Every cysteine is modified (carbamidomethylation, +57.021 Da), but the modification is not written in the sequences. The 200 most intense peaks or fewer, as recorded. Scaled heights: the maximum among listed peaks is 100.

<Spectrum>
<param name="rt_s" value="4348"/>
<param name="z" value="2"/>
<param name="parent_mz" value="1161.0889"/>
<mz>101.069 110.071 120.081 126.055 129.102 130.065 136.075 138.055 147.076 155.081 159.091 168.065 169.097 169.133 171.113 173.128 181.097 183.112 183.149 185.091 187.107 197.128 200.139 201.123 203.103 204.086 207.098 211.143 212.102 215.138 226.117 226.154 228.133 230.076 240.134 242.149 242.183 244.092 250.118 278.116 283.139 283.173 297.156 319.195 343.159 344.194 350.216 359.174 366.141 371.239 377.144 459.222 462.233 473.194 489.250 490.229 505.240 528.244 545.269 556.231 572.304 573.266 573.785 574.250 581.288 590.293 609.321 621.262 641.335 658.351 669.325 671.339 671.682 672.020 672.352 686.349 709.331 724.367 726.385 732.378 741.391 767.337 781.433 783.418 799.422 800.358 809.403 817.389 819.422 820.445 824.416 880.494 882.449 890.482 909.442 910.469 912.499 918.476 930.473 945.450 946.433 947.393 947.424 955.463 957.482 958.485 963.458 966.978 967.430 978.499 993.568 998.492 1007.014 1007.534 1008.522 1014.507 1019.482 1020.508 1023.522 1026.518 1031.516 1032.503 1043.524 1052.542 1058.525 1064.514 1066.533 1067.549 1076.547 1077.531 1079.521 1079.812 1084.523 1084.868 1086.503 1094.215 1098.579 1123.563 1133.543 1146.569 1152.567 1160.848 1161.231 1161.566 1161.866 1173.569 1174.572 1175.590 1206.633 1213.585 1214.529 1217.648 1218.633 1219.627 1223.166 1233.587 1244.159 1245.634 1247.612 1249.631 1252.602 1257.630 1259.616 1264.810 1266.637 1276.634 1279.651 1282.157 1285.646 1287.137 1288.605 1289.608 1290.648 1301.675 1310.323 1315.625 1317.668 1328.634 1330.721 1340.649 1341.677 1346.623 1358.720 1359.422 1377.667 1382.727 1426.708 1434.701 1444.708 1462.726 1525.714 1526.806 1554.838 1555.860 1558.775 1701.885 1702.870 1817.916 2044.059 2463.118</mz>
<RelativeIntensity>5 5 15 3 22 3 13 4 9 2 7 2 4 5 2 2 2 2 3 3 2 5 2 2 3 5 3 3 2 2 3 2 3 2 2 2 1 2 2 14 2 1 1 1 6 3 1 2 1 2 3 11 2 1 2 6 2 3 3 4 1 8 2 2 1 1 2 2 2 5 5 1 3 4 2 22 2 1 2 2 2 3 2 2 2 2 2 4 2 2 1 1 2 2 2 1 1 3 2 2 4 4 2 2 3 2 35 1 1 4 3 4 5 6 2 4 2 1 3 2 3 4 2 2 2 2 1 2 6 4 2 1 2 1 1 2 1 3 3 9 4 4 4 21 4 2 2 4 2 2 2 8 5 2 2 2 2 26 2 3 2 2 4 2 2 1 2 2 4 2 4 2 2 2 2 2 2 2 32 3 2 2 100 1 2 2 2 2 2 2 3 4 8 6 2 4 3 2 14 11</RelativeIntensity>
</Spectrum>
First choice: MAYPRISVNNVLPVFDNLMQ
Confidence: 0.90
Formula: C104H165N27O29S2; Explained intensity: 50%; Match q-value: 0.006; Protein's organism: Homo sapiens; Measured neutral mass: 2320.163 Da; Order not shown by the fragments: M1-I6, P13-V14, F15-D16, N17-L18
What each peak is: 147.076 [y(1)], 278.116 [y(2)], 505.240 [y(4)], 767.337 [y(6)], 963.458 [y(8)], 1076.547 [y(9)], 732.378 [b(6)], 819.422 [b(7)], 918.476 [b(8)], 1146.569 [b(10)], 573.785 [b(10)^2], 1245.634 [b(11)], 1358.720 [b(12)], 1554.838 [b(14)], 2044.059 [b(18)], 945.450 [y(8)-H2O], 946.433 [y(8)-NH3], 1058.525 [y(9)-H2O], 1014.507 [b(9)-H2O], 957.482 [b(17)-NH3^2], 1217.648 [a(11)], 1330.721 [a(12)], 1152.567 [prec-NH3^2], 169.097 [internal SV-H2O], 169.133 [internal PV-CO], 173.128 [internal IS-CO], 183.112 [internal IS-H2O], 183.149 [internal LP-CO], 187.107 [internal SV], 197.128 [internal PV], 200.139 [internal NL-CO], 201.123 [internal IS], 211.143 [internal LP], 228.133 [internal NL], 230.076 [internal DN], 343.159 [internal DNL], 344.194 [internal PVF], 359.174 [internal NLM], 377.144 [internal FDN], 459.222 [internal PVFD], 490.229 [internal FDNL], 573.266 [internal PVFDN], 686.349 [internal PVFDNL], 101.069 [Imm-Q], 120.081 [Imm-F], 136.075 [Imm-Y]

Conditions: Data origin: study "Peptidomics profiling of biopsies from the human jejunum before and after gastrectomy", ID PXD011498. In terms of species, the sample is from Homo sapiens. Conditions of this sample: material: jejunum biopsy tissue; extract: peptides, guanidine HCl homogenate, acetonitrile precipitation, HLB solid phase extraction, reduced and alkylated. The analysis was done without digesting the sample with a protease. The mass spectrometer was Q Exactive.